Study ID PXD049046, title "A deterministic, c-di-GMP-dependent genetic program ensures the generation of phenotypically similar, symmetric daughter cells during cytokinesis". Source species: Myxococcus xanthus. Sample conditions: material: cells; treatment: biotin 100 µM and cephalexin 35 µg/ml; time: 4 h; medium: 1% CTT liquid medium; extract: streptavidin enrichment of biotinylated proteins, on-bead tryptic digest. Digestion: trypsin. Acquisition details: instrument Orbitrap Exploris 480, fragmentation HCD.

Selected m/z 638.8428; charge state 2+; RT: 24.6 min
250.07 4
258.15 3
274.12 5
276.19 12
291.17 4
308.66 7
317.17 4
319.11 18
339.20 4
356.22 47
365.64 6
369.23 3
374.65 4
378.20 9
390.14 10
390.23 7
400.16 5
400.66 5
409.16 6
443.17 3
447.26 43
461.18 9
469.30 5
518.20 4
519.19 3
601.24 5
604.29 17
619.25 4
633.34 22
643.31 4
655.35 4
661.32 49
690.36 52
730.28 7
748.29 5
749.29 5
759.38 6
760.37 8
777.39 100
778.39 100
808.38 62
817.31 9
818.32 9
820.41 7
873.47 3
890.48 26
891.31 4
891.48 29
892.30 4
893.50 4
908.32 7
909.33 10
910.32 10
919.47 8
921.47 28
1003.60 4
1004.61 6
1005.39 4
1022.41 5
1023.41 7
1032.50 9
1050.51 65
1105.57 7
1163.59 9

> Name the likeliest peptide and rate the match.
#1 IIEIFGPESSGK (0.99)

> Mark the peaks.
291.17 (y3+), 356.22 (b3+), 378.20 (y4+), 469.30 (b4+), 604.29 (y6+), 643.31 (y7-H2O+), 661.32 (y7+), 808.38 (y8+), 921.47 (y9+), 1032.50 (y10-H2O+), 1050.51 (y10+), 1163.59 (y11+)

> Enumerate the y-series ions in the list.
y3, y4, y6, y7, y8, y9, y10 and y11.